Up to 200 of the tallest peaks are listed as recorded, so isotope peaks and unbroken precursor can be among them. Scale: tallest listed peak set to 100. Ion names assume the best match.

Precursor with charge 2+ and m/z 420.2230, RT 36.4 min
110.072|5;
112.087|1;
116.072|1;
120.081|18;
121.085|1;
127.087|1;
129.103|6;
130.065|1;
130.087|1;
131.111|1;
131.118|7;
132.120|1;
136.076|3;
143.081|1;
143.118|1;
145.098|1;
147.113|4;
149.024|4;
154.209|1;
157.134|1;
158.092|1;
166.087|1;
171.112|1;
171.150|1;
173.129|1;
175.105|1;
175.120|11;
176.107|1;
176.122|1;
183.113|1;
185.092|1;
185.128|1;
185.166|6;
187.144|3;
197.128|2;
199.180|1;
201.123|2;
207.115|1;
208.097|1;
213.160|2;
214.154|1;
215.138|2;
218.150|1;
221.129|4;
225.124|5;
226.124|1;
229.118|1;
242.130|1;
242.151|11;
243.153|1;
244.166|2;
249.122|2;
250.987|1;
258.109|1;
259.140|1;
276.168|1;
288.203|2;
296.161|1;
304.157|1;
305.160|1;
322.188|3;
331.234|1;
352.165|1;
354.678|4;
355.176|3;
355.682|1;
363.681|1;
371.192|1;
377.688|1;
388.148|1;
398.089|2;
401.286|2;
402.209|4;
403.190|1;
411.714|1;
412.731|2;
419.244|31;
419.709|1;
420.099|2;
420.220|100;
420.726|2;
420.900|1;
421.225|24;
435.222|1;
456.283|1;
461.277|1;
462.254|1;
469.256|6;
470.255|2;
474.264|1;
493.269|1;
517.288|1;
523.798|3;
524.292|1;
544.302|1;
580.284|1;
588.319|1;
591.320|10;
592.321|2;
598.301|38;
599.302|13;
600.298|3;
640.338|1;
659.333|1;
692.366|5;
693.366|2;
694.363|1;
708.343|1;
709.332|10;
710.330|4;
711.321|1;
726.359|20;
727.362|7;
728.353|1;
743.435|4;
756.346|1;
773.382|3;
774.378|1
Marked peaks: 175.120 y1, 322.188 y2, 469.256 y3, 598.301 y4, 726.359 y5, 363.681 y5^2, 242.151 b2, 371.192 b3, 158.092 y1-NH3, 305.160 y2-NH3, 580.284 y4-H2O, 708.343 y5-H2O, 709.332 y5-NH3, 354.678 y5-H2O^2, 225.124 b2-NH3, 214.154 a2, 411.714 parent-NH3^2, 258.109 internal QE, 112.087 immonium R-NH3, 120.081 immonium F, 121.085 immonium F+i, 176.122 y1+i, 243.153 b2+i, 470.255 y3+i, 599.302 y4+i, 710.330 y5-NH3+i, 727.362 y5+i
Hits:
#1 IQEFFR, probable, 85%
Modified residues: none | Chemical formula: C40H58N10O10 | Calculated monoisotopic mass: 838.4337 Da | Precursor error: -2.7 ppm | Cleavages seen: 5 of 5 | Order not shown by the fragments: none

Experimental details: Taxon: Homo sapiens. The digesting enzyme was trypsin. Which fragmentation method? HCD.